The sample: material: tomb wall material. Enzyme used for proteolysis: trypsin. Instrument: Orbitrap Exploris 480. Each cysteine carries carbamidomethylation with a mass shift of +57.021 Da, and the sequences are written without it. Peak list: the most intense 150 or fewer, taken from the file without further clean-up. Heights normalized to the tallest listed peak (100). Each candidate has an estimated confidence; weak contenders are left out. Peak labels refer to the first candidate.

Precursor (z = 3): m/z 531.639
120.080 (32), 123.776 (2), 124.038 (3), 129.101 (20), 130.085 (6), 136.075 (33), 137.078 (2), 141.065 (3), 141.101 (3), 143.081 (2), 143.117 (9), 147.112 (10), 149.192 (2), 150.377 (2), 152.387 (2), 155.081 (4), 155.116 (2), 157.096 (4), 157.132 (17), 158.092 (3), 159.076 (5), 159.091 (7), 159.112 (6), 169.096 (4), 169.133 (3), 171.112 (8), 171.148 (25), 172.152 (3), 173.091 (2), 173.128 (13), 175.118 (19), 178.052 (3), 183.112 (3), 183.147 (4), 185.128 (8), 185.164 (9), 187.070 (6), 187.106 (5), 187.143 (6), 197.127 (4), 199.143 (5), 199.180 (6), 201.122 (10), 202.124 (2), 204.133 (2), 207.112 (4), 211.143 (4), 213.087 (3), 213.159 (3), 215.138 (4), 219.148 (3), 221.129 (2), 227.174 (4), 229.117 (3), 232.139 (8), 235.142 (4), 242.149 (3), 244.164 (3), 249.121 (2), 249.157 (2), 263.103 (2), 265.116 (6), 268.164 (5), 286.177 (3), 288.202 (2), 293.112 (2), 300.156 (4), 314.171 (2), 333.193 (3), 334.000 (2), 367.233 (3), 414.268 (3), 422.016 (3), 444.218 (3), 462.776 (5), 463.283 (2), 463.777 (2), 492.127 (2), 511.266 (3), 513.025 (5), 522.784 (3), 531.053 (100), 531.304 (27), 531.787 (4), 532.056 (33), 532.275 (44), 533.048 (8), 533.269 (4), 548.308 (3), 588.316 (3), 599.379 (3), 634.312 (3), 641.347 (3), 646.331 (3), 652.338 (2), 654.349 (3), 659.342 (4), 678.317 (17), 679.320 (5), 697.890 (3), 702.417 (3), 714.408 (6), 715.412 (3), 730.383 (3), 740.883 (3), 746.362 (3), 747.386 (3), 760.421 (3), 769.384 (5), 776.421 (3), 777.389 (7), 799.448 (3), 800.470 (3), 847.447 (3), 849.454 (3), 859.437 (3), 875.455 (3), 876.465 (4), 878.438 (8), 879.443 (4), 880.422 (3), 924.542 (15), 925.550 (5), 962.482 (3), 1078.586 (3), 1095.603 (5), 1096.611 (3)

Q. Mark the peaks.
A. 147.112 (y(1)), 414.268 (y(4)), 599.379 (y(6)), 714.408 (y(7)), 924.542 (y(9)), 462.776 (y(9)(2+)), 1095.603 (y(11)), 548.308 (y(11)(2+)), 199.143 (b(2)), 314.171 (b(3)), 129.101 (y(1)-H2O), 130.085 (y(1)-NH3), 1078.586 (y(11)-NH3), 171.148 (a(2)), 286.177 (a(3)), 172.152 (a(2) isotope), 715.412 (y(7) isotope), 925.550 (y(9) isotope), 1096.611 (y(11) isotope)

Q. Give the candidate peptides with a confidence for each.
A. VVDALGNPIDGKGPLK
How sure: secure